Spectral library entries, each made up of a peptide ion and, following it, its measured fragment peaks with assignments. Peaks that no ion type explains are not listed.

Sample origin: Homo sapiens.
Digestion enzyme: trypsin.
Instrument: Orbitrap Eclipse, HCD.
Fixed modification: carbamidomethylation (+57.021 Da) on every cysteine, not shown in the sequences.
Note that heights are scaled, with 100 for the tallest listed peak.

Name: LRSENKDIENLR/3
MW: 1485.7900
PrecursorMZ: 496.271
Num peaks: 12
175.1195 37 y1
356.1952 26 b6-17^2
413.2199 26 b7-18^2
413.7123 44 b7-17^2
422.2236 47 b7^2
486.2677 27 b4
490.2699 33 p-18^3
531.2950 67 y4
600.3133 31 b5
644.3792 100 y5
728.4081 23 b6
759.4071 75 y6
Estimated confidence: very high